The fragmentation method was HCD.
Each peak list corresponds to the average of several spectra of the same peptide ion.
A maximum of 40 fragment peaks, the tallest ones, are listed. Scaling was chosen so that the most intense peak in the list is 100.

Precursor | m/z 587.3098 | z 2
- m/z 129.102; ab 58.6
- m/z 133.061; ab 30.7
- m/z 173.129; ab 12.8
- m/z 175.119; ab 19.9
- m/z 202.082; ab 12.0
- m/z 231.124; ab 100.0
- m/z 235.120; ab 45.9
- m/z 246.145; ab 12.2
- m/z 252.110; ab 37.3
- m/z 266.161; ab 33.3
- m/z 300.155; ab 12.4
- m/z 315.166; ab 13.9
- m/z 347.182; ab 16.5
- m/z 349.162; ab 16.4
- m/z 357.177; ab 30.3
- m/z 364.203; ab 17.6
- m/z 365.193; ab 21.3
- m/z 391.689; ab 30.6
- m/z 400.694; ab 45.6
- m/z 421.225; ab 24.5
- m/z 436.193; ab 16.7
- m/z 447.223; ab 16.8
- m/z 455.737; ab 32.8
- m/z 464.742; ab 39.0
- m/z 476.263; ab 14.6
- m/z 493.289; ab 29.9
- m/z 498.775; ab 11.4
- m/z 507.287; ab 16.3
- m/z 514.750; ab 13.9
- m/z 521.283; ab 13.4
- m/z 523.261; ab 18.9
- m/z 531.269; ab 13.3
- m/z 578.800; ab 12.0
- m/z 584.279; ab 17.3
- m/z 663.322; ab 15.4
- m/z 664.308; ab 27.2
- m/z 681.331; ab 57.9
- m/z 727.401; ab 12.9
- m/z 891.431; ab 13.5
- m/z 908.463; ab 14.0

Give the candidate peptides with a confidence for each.
KHNLPHNSLN, firm, 99%

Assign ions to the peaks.
y1 (133.061), internal NS (202.082), internal PH (235.120), y2 (246.145), internal HN (252.110), b2 (266.161), y3-H2O (315.166), internal PHN (349.162), b6++ (364.203), internal HNL (365.193), b7++ (421.225), internal PHNS (436.193), y4 (447.223), b8-H2O++ (455.737), b8++ (464.742), b4-NH3 (476.263), b4 (493.289), y9-NH3++ (514.750), b9++ (521.283), y9++ (523.261), parent-NH3++ (578.800), y5 (584.279), y6-H2O (663.322), y6-NH3 (664.308), y6 (681.331), b6 (727.401), y8-NH3 (891.431), y8 (908.463)

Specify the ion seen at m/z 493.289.
The identity of the m/z 493.289 peak is b4: the first 4 residues (KHNL), charge 1+.

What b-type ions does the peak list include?
b2, b4, b6, b7, b8 and b9.

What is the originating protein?
Fructose-bisphosphate aldolase class 2 (fbaA, P0AB71), residues 252 to 261.